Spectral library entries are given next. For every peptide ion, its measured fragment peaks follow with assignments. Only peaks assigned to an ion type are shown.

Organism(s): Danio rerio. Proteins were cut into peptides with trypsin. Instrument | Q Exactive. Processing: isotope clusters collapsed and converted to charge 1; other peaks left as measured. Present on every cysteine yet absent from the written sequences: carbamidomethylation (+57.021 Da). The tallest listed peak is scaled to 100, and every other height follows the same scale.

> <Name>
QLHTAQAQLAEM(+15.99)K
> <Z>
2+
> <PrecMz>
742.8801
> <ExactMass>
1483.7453
"mz","Abund [%]","label"
"101.0713","24","a1"
"102.0551","15","imm. E"
"110.0713","87","imm. H"
"129.1024","91","y1-18"
"130.0862","19","y1-17"
"147.1129","100","y1"
"214.1552","40","a2"
"224.1402","38","b2-18"
"230.1499","35","y2-64"
"294.1481","72","y2"
"379.2064","34","b3"
"430.2283","18","y4-64"
"463.2329","16","b4-17"
"750.3922","24","b7"
"941.5017","26","y9-64"
"1042.5503","27","y10-64"
"1106.5529","26","y10"
"1243.6075","33","y11"
Match confidence: 99%

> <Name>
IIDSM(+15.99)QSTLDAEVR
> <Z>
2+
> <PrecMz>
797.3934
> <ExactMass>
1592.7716
"mz","Abund [%]","label"
"175.1187","32","y1"
"199.1803","100","a2"
"227.1751","27","b2"
"235.0745","10","internal SM(+15.99)"
"274.1872","34","y2"
"332.0893","10","internal DSM(+15.99)-18"
"342.2019","14","b3"
"350.1014","7","internal DSM(+15.99)"
"403.2292","9","y3"
"429.2336","7","b4"
"474.2672","52","y4"
"589.2918","25","y5"
"702.3757","35","y6"
"803.4232","42","y7"
"890.4554","76","y8"
"1001.4926","16","y9-17"
"1018.5116","54","y9"
"1188.5759","22","y11-64"
"1303.6094","52","y12-64"
"1367.6014","35","y12"
Match confidence: 99%

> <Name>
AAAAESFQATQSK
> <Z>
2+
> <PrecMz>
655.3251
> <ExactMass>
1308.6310
"mz","Abund [%]","label"
"102.0555","37","imm. E"
"115.0864","38","a2"
"120.0811","20","imm. F"
"129.1026","100","y1-18"
"130.0862","48","y1-17"
"143.0815","78","b2"
"147.1127","91","y1"
"186.1234","58","a3"
"214.1188","72","b3"
"234.1445","22","y2"
"534.2849","37","y5"
"896.4473","42","y8"
"1025.4882","27","y9"
Match confidence: 99%